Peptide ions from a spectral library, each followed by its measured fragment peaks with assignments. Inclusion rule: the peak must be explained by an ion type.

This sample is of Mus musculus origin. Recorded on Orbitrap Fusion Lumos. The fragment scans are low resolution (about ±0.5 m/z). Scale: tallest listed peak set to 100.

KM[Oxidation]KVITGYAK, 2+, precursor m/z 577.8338
751.38; 100 (y7) / 404.24; 87 (b3) / 218.17; 84 (y2) / 147.09; 82 (y1) / 129.11; 58 (y1-H2O) / 752.38; 41 (y7 13C) / 405.19; 22 (b3 13C) / 381.16; 21 (y3) / 774.37; 17 (b7) / 200.13; 16 (y2-H2O) /
733.38; 15 (y7-H2O) / 438.16; 13 (y4) / 440.24; 13 (y8^2) / 909.53; 11 (a8) / 775.39; 10 (b7 13C) / 258.07; 10 (b2-H2O)
Probability correct: 0.99

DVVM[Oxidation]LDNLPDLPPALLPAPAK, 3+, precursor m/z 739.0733
488.01; 100 (y10^2) / 483.23; 55 (y5) / 877.51; 50 (y9) / 439.51; 42 (y9^2) / 315.19; 38 (y3) / 974.56; 36 (y10) / 187.16; 35 (a2) / 916.44; 35 (b8) / 147.12; 29 (y1) / 215.07; 29 (b2) /
975.49; 25 (y10 13C) / 917.39; 24 (b8 13C) / 298.12; 22 (y3-NH3) / 314.16; 21 (b3) / 484.23; 19 (y5 13C) / 898.44; 18 (b8-H2O) / 621.79; 17 (b11^2) / 461.12; 16 (b4) / 296.16; 15 (b3-H2O) / 596.28; 14 (y6)
Probability correct: 0.99

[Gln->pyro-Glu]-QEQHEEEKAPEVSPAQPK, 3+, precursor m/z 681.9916
129.08; 100 (y1-H2O) / 244.19; 91 (y2) / 893.29; 84 (b7) / 476.83; 67 (y9^2) / 952.50; 66 (y9) / 540.26; 64 (y5) / 537.87; 62 (b9-H2O^2) / 627.27; 61 (y6) / 372.20; 57 (y3) / 855.43; 45 (y8) /
635.18; 44 (b5) / 506.12; 42 (b4) / 726.38; 40 (y7) / 369.18; 40 (b3) / 226.17; 40 (y2-H2O) / 894.25; 38 (b7 13C) / 1074.43; 37 (b9-H2O) / 764.19; 37 (b6) / 709.31; 32 (b12^2 or y7-NH3) / 628.29; 29 (y6 13C) /
1021.31; 28 (b8) / 546.62; 28 (b9^2) / 147.11; 27 (y1) / 541.27; 25 (y5 13C)
Probability correct: 0.99